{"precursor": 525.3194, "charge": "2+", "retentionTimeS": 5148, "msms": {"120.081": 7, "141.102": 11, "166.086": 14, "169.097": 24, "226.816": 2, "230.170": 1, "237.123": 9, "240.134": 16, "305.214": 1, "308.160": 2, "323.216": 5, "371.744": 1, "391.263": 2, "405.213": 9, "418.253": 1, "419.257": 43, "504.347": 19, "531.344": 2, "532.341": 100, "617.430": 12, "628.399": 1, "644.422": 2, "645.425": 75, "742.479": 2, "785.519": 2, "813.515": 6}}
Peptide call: [TMTpro]-NLLPAAF (firm)
Formula: C44[13C]7H81N9[15N]2O12; Calculated monoisotopic mass: 1048.6242 Da; Error: +0.1 ppm; Peptide ends: one end was not made by the enzyme; Stretches of unproven order: none
Peak labels: immonium F 120.081, int PA-CO 141.102, y1+ 166.086, int PA 169.097, y2+ 237.123, int PAA 240.134, whole tag 305.214, y3+ 308.160, a1+ 391.263, y4+ 405.213, b1+ 419.257, a2+ 504.347, b2+ 532.341, a3+ 617.430, b3-NH3+ 628.399, b3+ 645.425, b4+ 742.479, a5+ 785.519, b5+ 813.515

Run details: Proteins were digested with trypsin. Measurements were performed with Orbitrap Fusion Lumos as the instrument.